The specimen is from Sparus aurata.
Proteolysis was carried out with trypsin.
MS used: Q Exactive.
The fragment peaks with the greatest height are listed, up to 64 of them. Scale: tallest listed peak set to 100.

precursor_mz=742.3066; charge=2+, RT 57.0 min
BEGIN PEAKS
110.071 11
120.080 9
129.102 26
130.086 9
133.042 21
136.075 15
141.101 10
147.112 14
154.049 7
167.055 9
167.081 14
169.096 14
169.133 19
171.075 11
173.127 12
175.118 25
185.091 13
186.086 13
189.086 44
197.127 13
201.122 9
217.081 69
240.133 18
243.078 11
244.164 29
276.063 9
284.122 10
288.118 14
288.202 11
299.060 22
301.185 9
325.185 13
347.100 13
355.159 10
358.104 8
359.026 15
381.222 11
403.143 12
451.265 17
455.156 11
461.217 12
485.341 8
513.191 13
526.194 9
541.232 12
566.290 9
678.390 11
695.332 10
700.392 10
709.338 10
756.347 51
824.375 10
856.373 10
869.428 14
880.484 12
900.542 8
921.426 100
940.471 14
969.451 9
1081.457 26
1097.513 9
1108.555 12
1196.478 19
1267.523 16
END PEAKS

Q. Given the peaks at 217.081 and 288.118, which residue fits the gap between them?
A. The match is alanine (A): gap 71.037, residue mass 71.037.

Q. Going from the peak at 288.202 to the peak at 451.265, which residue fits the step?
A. The interval measures 163.063 and matches tyrosine (Y), residue mass 163.063.

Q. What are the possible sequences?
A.
- SEADC[Carbamidomethyl]PEEDYLR, probability 0.99

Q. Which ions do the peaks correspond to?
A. 133.04 (imm. C(cam)) | 136.08 (imm. Y) | 175.12 (y(1)+) | 189.09 (a(2)+) | 217.08 (b(2)+) | 276.06 (int DC[Carbamidomethyl]) | 288.12 (b(3)+) | 288.20 (y(2)+) | 347.10 (int ADC[Carbamidomethyl]) | 403.14 (b(4)+) | 451.27 (y(3)+) | 461.22 (y(7)++) | 541.23 (y(8)++) | 566.29 (y(4)+) | 695.33 (y(5)+) | 824.38 (y(6)+) | 921.43 (y(7)+) | 1081.46 (y(8)+) | 1196.48 (y(9)+) | 1267.52 (y(10)+)

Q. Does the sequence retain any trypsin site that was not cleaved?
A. None.

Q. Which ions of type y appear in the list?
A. y1, y2, y3, y4, y5, y6, y7, y8, y9 and y10.

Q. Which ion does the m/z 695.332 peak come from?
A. The peak at m/z 695.332 is assigned to y(5)+, which represents the last 5 residues (EDYLR), charge 1+.

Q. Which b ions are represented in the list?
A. b2, b3 and b4.